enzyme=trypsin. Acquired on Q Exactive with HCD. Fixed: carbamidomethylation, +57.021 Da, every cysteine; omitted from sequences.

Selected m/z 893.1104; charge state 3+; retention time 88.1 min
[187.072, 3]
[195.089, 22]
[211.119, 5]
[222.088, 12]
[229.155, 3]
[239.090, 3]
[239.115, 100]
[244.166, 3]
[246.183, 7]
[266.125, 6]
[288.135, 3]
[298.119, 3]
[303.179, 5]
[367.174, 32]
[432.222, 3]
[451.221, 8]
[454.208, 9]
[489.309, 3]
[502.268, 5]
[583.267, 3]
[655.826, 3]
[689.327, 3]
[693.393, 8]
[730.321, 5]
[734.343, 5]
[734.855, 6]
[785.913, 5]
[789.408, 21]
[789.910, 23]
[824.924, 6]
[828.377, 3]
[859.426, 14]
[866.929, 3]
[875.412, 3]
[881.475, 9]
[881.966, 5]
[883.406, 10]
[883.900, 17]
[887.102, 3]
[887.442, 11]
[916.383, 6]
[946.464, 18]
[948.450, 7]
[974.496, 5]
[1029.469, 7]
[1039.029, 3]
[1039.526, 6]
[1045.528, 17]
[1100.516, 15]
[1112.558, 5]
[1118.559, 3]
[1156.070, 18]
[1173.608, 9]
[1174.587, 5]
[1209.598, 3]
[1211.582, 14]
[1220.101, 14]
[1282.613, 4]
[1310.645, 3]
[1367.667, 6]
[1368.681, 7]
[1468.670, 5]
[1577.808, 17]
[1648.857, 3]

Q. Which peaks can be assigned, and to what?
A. 303.179 = y3 +AGR, 432.222 = y4 +E, 689.327 = y6 +QE, 859.426 = y8 +GI, 946.464 = y9 +S, 1045.528 = y10 +V, 1173.608 = y11 +Q, 1577.808 = y15, 789.408 = y15^2+, 1648.857 = y16 +A, 824.924 = y16^2+, 881.475 = y17^2+ +L, 974.496 = y19^2+ +AD, 1039.029 = y20^2+ +E, 1112.558 = y21^2+ +F, 1156.070 = y22^2+ +S, 1220.101 = y23^2+ +Q, 239.115 = b2 +TH, 367.174 = b3 +Q, 454.208 = b4 +S, 730.321 = b6 +FE, 916.383 = b8 +AD, 1029.469 = b9 +L, 1100.516 = b10 +A, 1310.645 = b12 +PL, 655.826 = b12^2+, 1367.667 = b13 +G, 1211.582 = y23-NH3^2+, 583.267 = b5-H2O, 211.119 = a2, 887.102 = prec-H2O^3+, 887.442 = prec-NH3^3+, 187.072 = AD internal, 195.089 = GH internal, 266.125 = HQ internal, 789.910 = y15^2+ M+1, 1039.526 = y20^2+ M+1, 1368.681 = b13 M+1

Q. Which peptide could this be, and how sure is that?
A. THQSFEADLAPLGHQVSGIQEEAGR
How sure: 0.99

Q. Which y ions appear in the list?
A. y3, y4, y6, y8, y9, y10, y11, y15, y16, y17, y19, y20, y21, y22 and y23.

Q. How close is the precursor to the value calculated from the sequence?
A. Referenced to the computed m/z of 893.1037, the error is +7.5 ppm.

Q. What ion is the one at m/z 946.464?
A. The ion y9 gives the peak at m/z 946.464; it corresponds to the last 9 residues (SGIQEEAGR), charge 1+.